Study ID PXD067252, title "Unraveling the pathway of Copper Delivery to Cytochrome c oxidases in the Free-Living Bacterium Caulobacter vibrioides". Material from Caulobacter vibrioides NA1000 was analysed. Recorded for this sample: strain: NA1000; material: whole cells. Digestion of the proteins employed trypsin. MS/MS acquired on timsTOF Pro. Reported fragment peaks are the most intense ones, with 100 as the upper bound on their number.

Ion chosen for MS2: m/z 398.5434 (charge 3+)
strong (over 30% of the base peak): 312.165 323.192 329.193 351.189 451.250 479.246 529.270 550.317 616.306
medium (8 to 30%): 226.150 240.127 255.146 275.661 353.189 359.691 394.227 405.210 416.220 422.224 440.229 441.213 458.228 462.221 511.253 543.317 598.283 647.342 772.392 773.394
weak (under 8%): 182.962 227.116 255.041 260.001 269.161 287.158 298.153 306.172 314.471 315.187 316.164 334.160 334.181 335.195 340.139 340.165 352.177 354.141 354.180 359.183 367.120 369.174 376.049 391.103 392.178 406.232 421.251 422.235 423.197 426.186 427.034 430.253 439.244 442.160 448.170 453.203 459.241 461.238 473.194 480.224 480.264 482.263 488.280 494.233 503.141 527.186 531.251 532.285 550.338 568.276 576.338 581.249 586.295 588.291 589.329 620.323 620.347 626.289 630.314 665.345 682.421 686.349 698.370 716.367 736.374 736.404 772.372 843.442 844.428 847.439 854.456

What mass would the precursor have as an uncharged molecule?
Subtract 1.00728 from the m/z and multiply the result by 3: 1192.608 Da.

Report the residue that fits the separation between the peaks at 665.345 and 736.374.
The gap comes to 71.029. The residue that fits is alanine (A), residue mass 71.037.

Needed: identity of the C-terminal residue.
The residue is arginine (R).

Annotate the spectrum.
329.193 [y3]; 458.228 [y4]; 529.270 [y5]; 616.306 [y6]; 772.392 [y8]; 351.189 [b3]; 422.224 [b4]; 479.246 [b5]; 240.127 [b5 2+]; 665.345 [b7]; 736.374 [b8]; 255.146 [y2-NH3]; 312.165 [y3-NH3]; 440.229 [y4-H2O]; 441.213 [y4-NH3]; 511.253 [y5-H2O]; 598.283 [y6-H2O]; 334.160 [b3-NH3]; 461.238 [b5-H2O]; 462.221 [b5-NH3]; 647.342 [b7-H2O]; 359.691 [b8-H2O 2+]; 323.192 [a3]; 394.227 [a4]; 451.250 [a5]

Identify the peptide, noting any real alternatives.
RGHAGVSAEGPR (secure)

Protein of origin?
Zn-dependent protease TldD (CCNA_03522, A0A0H3CDI5), residues 102 to 113.

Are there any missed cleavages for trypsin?
Cleavage did not occur after R1; the total is 1.

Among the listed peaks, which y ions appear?
y3, y4, y5, y6 and y8.

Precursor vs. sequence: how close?
Calc. m/z 398.5426, error +1.9 ppm.